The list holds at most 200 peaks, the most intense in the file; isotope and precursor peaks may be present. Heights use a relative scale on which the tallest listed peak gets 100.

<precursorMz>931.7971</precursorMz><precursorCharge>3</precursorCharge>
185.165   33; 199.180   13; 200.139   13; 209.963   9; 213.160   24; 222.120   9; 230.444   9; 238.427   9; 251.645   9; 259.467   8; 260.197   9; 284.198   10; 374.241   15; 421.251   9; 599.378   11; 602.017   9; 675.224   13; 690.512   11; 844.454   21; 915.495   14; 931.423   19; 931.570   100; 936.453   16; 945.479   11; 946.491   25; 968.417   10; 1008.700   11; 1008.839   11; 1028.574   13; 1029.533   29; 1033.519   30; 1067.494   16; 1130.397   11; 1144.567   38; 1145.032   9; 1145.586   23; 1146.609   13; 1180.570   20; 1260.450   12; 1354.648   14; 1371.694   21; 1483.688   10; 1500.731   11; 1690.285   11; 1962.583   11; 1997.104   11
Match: LVAFDNFEMLIENLDNANNIENLK (secure)
Modifications: none | Share of listed intensity explained: 39% | Bonds covered: 13 of 23 | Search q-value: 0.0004 | Protein match: Hsp70 nucleotide exchange factor FES1 (FES1, P38260) | Position in protein: 63-86 | Stretches of unproven order: L1-V2, F4-E8, N13-L14, N18-E21, L23-K24
Peaks accounted for:
| m/z | ion |
|---|---|
| 185.17 | a2 |
| 213.16 | b2 |
| 260.20 | y2 |
| 284.20 | b3 |
| 374.24 | y3 |
| 844.45 | y7 |
| 915.50 | y8 |
| 936.45 | b8 |
| 1029.53 | y9 |
| 1067.49 | b9 |
| 1144.57 | y10 |
| 1180.57 | b10 |
| 1354.65 | y12-NH3 |
| 1371.69 | y12 |
| 1483.69 | y13-NH3 |
| 1500.73 | y13 |

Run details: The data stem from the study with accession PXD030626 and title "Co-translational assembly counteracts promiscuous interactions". Organism of origin: Saccharomyces cerevisiae. Strep-Tactin affinity pull-down eluates reduced (TCEP), alkylated (IAA), S-trap tryptic digestion, OASIS desalting; nano-LC C18 (50 cm) 90 min gradient, data-dependent HCD on Orbitrap Fusion Lumos. Conditions of this sample: material: affinity pull-down eluate. Enzyme: trypsin. Instrument: Orbitrap Fusion Lumos. Where isotope peaks gave a fragment's charge, it was converted to its singly charged m/z.